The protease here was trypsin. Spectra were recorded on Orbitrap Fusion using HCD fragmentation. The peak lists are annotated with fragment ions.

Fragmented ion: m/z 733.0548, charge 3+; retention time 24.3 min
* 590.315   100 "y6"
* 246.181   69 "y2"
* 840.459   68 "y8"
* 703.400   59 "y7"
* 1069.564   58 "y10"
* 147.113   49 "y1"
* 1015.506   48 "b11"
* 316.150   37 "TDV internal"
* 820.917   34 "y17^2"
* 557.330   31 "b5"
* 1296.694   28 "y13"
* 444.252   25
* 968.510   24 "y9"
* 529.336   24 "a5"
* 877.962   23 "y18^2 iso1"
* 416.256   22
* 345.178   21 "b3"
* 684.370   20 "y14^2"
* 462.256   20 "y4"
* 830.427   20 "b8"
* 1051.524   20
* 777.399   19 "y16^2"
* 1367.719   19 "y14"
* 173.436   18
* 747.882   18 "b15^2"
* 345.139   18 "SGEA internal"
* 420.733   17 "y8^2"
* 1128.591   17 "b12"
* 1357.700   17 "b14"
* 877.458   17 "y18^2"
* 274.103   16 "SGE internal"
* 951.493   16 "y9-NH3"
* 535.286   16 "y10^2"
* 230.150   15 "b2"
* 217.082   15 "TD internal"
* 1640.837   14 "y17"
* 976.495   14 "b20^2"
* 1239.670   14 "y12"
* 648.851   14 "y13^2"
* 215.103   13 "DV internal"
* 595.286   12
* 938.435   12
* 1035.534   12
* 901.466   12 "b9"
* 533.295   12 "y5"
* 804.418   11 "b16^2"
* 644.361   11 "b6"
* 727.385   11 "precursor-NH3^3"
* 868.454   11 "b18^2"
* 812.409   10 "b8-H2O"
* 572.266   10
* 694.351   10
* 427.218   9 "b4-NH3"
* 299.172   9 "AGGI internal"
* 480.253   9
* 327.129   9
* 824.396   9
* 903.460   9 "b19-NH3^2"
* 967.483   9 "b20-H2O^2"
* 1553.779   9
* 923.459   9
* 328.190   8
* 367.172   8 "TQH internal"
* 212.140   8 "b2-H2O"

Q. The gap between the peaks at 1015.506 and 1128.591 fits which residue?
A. The two peaks differ by 113.085; this matches leucine or isoleucine (L/I), residue mass 113.084.

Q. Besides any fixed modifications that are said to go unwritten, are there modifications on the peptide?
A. No, there is none to report.

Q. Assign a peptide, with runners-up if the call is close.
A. {"KTDVISGEAGGITQHIGASEVK": "almost certain, 99%"}

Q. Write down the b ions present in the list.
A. b2, b3, b5, b6, b8, b9, b11, b12, b14, b15, b16, b18 and b20.

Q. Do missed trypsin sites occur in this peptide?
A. Count: 1. Location: after K1.

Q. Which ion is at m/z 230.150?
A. m/z 230.150 is b2: the first 2 residues (KT), charge 1+.